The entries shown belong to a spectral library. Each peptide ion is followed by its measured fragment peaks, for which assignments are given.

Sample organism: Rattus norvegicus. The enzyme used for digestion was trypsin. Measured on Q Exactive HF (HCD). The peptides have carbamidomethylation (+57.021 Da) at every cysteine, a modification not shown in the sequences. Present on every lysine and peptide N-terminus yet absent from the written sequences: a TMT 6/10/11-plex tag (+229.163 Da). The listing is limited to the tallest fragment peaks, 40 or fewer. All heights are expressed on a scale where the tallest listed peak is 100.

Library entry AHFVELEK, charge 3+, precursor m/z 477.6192
[110.072,30] H immonium
[120.081,100] F immonium
[136.076,15]
[175.119,29]
[183.150,21]
[211.144,15]
[219.637,12] b2(2+)
[230.171,79] tag ion
[248.181,31]
[279.174,9]
[293.171,33] b3(2+)
[301.208,13] b1
[301.245,9]
[306.160,19]
[328.708,18]
[329.245,10]
[342.706,12] b4(2+)
[367.230,11]
[376.276,89] y1
[407.226,19] b5(2+)
[410.272,10] a2
[410.732,16]
[416.272,12]
[430.287,9]
[433.298,11]
[438.267,99] b2
[445.257,10]
[475.346,31]
[487.310,9] y2-H2O
[497.785,33]
[505.319,51] y2
[515.306,10]
[584.353,10]
[585.337,37] b3
[618.405,29] y3
[644.372,13]
[729.438,12] y4-H2O
[743.443,15]
[747.446,34] y4
[798.391,9]
Probability: 99%

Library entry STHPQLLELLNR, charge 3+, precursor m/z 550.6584
[110.072,43] H immonium
[115.087,22]
[120.081,12]
[175.119,52] y1
[198.125,14] int PQ-CO
[210.088,16]
[216.610,11]
[216.632,19]
[216.915,14]
[226.119,66] int PQ
[230.171,37] tag ion
[238.083,48]
[264.162,12]
[274.188,34]
[317.203,12] b1
[335.199,15]
[339.203,19] int PQL
[343.255,12]
[351.167,15]
[376.276,42]
[376.716,25]
[390.714,44] b5(2+)
[418.251,38] b2
[447.255,14] b6(2+)
[489.361,30]
[515.331,24] y4
[527.315,51] a3
[537.300,14] b3-H2O
[552.308,37]
[555.310,100] b3
[603.403,13]
[644.375,40] y5
[658.417,12]
[676.426,21]
[750.476,23]
[757.460,58] y6
[826.524,19]
[870.542,69] y7
[981.582,14] y8-NH3
[998.604,15] y8
Probability: 99%